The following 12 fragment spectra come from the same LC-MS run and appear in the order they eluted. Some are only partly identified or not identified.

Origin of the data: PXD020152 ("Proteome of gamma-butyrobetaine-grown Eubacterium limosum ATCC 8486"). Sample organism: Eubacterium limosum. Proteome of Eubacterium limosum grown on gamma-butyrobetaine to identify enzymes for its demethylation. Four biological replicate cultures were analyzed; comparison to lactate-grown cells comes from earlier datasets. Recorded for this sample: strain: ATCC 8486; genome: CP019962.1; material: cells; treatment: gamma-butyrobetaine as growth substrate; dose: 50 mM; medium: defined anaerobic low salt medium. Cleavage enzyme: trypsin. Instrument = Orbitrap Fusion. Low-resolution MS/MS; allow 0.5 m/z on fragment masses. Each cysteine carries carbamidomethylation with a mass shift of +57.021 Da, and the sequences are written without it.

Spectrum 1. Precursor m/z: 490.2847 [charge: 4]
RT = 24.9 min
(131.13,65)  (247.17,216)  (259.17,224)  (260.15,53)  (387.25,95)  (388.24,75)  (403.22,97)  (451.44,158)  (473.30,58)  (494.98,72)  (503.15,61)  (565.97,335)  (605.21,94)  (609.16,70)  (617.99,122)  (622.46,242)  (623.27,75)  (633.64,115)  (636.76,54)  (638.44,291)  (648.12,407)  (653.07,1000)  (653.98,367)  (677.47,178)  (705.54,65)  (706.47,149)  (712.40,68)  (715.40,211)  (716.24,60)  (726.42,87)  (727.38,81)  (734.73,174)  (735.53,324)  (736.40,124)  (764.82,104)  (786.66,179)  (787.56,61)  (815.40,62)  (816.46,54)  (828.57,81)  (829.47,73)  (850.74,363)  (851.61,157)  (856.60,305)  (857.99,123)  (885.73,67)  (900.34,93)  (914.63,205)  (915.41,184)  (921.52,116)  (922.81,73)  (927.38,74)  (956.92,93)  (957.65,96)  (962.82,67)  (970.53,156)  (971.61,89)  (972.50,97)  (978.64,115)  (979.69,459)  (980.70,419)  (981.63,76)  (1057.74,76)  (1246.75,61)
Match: unassigned

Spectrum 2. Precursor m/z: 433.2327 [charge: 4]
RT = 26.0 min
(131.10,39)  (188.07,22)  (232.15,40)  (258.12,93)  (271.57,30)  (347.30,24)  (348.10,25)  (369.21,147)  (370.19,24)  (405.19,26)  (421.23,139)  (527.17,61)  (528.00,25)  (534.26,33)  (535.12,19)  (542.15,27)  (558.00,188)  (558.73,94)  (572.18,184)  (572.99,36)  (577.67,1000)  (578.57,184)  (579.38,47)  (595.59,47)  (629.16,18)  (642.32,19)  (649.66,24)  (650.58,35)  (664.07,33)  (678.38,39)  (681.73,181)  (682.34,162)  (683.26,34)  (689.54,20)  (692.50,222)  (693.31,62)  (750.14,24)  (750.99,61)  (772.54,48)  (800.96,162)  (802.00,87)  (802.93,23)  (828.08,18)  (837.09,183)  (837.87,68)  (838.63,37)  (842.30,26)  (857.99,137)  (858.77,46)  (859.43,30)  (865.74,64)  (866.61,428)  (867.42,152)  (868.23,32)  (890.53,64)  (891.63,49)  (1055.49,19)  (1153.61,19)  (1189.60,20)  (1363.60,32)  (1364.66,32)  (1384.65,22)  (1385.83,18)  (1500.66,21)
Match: unknown

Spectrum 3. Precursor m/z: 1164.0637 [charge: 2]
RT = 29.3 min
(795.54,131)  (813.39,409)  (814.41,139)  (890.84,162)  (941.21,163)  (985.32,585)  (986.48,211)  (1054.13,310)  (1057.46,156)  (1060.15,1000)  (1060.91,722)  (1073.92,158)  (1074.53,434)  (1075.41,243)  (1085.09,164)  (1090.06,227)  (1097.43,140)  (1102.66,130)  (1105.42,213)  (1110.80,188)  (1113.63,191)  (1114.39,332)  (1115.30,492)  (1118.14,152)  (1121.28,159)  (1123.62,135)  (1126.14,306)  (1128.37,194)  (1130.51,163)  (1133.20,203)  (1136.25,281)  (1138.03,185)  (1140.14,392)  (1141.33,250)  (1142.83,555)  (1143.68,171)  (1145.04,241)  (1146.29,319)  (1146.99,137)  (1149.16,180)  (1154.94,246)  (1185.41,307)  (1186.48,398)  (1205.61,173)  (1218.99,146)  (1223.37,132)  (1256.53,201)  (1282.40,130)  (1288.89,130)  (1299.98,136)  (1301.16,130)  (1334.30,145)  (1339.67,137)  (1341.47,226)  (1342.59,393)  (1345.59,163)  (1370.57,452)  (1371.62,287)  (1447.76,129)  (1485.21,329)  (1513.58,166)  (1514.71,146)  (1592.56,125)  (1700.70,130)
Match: unidentified

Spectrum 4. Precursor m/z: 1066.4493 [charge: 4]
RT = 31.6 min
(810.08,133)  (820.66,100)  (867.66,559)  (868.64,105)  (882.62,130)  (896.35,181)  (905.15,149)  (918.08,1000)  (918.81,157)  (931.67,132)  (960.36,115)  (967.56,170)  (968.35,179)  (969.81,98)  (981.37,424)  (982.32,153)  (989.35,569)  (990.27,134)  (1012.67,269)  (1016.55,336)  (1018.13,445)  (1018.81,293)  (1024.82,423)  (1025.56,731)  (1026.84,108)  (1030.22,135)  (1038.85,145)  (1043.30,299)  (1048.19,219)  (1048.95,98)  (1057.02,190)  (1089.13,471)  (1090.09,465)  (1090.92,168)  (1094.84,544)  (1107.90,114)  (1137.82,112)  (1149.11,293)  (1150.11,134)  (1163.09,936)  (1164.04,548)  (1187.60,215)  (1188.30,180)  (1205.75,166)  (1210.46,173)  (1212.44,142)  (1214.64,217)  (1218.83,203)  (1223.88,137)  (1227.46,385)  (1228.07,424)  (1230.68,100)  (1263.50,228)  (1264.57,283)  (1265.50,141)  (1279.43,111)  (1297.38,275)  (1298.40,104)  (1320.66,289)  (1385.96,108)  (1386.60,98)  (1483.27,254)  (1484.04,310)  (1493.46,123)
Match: none found

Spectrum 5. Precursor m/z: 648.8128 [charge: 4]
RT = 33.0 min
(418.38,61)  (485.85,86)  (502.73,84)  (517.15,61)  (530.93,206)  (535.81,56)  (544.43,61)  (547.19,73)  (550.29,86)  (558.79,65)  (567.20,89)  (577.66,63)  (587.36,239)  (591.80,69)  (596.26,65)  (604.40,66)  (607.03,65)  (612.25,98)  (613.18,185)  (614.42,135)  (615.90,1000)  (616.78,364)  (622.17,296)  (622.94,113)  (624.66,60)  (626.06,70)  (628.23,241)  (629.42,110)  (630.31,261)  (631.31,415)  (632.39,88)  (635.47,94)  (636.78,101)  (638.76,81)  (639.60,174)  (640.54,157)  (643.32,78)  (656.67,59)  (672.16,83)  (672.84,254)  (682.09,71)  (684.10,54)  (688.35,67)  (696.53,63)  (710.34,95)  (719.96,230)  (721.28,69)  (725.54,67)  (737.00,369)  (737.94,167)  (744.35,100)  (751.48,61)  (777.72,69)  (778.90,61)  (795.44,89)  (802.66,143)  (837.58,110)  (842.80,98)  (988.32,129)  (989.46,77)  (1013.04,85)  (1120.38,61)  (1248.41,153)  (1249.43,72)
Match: unassigned

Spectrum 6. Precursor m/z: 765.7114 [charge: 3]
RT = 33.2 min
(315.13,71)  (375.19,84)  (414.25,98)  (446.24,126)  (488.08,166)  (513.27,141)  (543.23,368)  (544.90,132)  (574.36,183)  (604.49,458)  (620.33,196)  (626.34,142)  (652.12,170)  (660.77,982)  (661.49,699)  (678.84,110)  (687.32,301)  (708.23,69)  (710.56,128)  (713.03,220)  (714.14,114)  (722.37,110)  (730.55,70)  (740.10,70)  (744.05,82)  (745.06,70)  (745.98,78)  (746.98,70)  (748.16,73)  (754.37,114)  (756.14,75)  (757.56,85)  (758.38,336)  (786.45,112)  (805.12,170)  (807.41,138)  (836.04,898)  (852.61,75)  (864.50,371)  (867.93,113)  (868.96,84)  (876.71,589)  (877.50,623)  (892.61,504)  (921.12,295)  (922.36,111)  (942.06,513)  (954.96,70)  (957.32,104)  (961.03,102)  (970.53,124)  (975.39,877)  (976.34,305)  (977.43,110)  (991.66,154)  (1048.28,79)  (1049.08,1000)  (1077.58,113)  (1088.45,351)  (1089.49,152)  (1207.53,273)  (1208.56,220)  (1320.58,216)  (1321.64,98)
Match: no reliable match

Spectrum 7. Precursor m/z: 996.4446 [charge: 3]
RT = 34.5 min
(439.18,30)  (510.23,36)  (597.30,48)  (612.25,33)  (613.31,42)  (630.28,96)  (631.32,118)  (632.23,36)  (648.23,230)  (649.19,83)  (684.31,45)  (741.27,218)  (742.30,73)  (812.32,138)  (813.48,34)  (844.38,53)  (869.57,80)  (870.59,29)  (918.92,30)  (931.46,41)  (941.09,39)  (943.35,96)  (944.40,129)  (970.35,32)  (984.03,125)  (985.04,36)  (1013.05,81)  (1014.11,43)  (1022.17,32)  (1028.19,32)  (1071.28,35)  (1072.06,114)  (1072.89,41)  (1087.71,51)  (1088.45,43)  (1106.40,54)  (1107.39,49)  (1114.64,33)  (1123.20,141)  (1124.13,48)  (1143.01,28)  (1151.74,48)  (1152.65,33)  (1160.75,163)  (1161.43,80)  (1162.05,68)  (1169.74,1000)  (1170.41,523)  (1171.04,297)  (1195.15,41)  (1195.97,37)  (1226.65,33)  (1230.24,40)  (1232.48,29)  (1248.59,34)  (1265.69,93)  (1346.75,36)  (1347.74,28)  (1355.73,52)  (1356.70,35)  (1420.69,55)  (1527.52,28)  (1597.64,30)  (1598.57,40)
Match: unknown

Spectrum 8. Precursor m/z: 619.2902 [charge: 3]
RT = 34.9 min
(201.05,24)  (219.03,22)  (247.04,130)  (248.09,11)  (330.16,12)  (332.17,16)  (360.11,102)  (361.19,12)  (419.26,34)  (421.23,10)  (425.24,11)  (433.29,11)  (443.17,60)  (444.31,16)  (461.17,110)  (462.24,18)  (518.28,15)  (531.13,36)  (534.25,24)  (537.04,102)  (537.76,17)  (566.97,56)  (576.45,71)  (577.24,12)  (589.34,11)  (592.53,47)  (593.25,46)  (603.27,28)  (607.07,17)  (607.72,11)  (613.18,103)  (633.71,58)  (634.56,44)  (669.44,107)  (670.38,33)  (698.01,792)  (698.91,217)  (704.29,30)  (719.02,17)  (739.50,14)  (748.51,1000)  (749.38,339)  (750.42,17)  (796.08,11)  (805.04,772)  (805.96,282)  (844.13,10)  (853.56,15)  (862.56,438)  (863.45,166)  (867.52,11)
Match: no peptide assigned

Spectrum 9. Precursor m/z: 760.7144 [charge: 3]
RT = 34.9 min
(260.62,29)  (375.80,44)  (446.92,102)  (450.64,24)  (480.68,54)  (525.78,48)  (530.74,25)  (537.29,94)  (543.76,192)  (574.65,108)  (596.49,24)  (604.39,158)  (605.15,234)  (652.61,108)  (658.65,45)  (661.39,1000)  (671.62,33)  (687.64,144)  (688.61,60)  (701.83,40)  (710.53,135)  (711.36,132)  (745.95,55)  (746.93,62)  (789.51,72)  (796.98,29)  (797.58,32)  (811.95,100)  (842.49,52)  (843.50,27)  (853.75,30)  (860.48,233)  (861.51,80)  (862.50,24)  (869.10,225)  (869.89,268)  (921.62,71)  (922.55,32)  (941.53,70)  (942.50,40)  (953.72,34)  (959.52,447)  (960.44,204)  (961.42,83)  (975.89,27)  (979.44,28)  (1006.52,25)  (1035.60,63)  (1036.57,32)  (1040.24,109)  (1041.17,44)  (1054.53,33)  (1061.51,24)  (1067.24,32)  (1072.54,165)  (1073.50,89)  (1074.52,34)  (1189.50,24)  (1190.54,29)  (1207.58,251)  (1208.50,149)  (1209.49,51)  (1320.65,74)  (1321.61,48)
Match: unidentified

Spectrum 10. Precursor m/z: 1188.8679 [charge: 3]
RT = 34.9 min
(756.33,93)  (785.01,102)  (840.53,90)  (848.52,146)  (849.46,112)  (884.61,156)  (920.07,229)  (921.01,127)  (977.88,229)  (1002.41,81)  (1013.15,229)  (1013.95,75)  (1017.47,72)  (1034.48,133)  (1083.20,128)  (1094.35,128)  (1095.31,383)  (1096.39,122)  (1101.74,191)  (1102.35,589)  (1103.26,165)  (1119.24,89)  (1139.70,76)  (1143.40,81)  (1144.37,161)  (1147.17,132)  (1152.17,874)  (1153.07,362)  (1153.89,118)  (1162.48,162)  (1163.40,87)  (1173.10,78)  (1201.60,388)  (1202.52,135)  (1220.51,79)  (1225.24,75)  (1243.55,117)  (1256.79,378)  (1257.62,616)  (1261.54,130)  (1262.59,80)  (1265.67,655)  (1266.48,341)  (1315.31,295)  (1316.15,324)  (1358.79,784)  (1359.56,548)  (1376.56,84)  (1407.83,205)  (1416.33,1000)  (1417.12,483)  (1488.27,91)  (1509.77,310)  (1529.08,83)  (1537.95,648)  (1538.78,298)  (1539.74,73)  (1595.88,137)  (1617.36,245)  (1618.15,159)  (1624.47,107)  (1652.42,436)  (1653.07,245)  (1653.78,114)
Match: unidentified

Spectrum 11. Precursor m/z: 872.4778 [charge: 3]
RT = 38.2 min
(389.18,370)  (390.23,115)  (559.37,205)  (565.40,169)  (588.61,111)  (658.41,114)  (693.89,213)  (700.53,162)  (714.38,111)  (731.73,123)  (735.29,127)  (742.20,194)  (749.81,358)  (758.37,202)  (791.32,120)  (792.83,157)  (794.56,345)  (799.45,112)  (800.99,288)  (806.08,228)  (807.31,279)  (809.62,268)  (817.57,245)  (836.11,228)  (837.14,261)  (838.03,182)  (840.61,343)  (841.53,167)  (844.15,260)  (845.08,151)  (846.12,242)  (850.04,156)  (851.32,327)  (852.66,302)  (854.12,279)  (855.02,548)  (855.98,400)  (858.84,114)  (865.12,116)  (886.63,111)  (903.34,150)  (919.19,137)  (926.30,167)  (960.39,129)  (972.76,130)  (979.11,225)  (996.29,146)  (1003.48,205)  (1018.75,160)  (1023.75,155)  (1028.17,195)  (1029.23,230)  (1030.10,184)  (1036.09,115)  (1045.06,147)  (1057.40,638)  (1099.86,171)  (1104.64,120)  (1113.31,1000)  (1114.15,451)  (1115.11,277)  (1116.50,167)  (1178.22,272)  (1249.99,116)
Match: not identified

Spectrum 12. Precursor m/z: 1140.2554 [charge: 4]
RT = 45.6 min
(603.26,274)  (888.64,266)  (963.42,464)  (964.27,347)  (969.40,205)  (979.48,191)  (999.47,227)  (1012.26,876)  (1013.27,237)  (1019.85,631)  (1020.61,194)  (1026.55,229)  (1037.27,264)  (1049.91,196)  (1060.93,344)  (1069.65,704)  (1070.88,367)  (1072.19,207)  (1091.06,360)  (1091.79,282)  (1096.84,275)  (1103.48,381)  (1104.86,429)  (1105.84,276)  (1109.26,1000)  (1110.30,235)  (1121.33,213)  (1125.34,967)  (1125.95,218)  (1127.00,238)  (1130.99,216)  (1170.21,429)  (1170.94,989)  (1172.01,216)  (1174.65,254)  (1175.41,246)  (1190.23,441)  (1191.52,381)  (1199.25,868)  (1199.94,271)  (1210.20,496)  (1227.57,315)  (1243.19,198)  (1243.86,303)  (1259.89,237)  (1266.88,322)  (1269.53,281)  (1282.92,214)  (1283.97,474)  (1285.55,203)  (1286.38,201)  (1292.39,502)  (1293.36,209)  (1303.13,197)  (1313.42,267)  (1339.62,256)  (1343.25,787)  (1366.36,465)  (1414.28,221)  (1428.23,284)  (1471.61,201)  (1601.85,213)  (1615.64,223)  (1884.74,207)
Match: unknown